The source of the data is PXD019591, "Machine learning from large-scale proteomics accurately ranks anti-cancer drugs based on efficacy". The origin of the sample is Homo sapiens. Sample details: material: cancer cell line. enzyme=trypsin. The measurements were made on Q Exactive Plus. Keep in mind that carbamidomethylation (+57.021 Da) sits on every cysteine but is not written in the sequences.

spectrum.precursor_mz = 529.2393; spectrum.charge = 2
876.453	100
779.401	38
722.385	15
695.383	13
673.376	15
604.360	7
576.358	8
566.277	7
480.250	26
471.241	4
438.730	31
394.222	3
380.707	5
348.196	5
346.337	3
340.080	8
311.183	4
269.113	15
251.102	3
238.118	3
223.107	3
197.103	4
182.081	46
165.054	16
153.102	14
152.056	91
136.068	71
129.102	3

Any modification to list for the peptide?
Yes, this peptide has phosphorylation on T1.

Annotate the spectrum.
182.081 → y1 +Y
269.113 → y2 +S
566.277 → y5 +PLS
722.385 → y6 +R
779.401 → y7 +G
876.453 → y8 +P
438.730 → y8^2+
251.102 → y2-H2O
238.118 → b3-H3PO4
394.222 → b4-H3PO4
604.360 → b6-H3PO4
480.250 → precursor-H3PO4^2+
311.183 → PGR internal

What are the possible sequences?
#1 T[+79.9663]PGRPLSSY (0.99)

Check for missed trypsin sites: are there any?
No, none.

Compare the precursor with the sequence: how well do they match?
Taking 529.2393 as the calculated m/z, the error equals -0.1 ppm.

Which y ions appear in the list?
y1, y2, y5, y6, y7 and y8.

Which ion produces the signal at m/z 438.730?
m/z 438.730: y8^2+, the last 8 residues (PGRPLSSY), charge 2+.